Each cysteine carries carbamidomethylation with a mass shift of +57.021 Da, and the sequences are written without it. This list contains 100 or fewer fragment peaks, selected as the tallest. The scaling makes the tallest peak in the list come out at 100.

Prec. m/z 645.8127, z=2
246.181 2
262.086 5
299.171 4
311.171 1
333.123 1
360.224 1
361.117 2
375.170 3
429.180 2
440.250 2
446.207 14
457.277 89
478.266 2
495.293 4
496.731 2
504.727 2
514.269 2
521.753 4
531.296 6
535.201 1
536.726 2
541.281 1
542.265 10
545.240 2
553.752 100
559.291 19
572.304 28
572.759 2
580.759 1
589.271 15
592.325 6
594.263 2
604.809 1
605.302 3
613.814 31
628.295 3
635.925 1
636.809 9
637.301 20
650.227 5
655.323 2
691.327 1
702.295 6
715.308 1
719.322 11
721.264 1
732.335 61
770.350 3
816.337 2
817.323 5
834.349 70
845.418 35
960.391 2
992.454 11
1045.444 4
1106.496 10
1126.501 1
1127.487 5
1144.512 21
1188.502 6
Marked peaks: y2 at 246.181 | y3 at 360.224 | y4 at 457.277 | y5 at 572.304 | y6 at 732.335 | y7 at 845.418 | y8 at 992.454 | y8^2 at 496.731 | y9 at 1106.496 | y9^2 at 553.752 | y10^2 at 589.271 | b3 at 299.171 | b4 at 446.207 | b5 at 559.291 | b6 at 719.322 | b7 at 834.349 | b9 at 1045.444 | b10 at 1144.512 | y4-17 at 440.250 | y6-17 at 715.308 | y9-64^2 at 521.753 | y9-17^2 at 545.240 | y10-17^2 at 580.759 | b4-17 at 429.180 | b5-64 at 495.293 | b5-18 at 541.281 | b5-17 at 542.265 | b6-64 at 655.323 | b6-17 at 702.295 | b7-64 at 770.350 | b7-18 at 816.337 | b7-17 at 817.323 | b10-18 at 1126.501 | b10-17 at 1127.487 | a5 at 531.296 | a6 at 691.327 | prec-64^2 at 613.814 | prec-18^2 at 636.809 | prec-17^2 at 637.301 | internal NM[+15.9949] at 262.086 | internal PNV at 311.171 | internal ANM[+15.9949] at 333.123 | internal NM[+15.9949]L at 375.170 | internal NM[+15.9949]LC at 535.201
Leading candidate: LANM[+15.9949]LCDPNVK
Confidence: high
Monoisotopic mass: 1289.6108 Da
Mass error: +0.0 ppm
Intensity explained: 94%
Bond coverage: 10 of 10
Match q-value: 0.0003
Measured neutral mass: 1289.611 Da

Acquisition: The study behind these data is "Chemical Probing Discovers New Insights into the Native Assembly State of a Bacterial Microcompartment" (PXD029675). Sampled organism(s): Salmonella enterica subsp. enterica serovar Typhimurium str. LT2. Experimental condition: strain: LT2; treatment: DSSO cross-linker. Cleavage enzyme: trypsin. Instrument used: Orbitrap Fusion Lumos. Fragmentation used: CID.